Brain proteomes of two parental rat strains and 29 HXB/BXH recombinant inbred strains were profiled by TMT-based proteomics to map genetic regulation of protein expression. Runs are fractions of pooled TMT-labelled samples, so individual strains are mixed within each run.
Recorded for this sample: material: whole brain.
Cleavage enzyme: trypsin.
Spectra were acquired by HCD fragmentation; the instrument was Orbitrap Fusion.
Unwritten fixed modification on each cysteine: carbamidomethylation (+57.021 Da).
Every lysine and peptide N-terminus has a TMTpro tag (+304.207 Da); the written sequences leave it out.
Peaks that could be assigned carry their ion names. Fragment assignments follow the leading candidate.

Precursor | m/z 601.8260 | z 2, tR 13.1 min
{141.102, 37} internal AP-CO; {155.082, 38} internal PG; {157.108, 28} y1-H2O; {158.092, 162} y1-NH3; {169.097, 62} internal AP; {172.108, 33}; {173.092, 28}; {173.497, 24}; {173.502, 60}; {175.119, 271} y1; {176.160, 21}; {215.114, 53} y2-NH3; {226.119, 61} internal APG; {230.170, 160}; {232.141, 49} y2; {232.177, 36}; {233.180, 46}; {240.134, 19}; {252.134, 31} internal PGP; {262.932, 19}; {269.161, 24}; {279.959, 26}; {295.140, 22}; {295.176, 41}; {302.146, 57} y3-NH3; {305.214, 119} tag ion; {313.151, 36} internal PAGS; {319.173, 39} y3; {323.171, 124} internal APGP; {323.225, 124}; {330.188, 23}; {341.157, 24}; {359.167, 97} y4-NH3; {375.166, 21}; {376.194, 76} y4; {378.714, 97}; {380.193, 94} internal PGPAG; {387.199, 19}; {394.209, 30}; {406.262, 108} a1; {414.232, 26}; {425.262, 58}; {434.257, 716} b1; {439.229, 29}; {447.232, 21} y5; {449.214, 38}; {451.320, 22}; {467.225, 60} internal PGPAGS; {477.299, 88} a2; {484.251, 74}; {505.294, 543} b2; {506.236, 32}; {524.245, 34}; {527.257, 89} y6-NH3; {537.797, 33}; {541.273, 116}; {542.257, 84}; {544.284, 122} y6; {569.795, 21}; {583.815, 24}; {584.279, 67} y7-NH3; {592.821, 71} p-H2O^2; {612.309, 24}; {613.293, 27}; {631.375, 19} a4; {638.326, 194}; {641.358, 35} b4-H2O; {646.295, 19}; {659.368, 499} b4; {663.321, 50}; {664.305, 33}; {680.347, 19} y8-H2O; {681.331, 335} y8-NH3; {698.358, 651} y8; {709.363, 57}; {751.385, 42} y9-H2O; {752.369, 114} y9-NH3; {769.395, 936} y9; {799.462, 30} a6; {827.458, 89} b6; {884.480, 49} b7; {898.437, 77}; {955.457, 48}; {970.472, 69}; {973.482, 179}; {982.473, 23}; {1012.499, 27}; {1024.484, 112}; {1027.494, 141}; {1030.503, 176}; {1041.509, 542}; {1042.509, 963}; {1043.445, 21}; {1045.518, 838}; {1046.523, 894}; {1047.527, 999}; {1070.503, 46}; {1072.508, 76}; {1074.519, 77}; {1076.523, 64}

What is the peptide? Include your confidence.
EAPGPAGSGR
Assignment confidence: very high
Runners-up: none found

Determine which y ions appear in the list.
y1, y2, y3, y4, y5, y6, y8 and y9.

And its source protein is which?
RCG51149 (Trir, A6IY38), residues 14 to 23.

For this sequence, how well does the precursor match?
Error -0.1 ppm vs. calculated m/z 601.8261.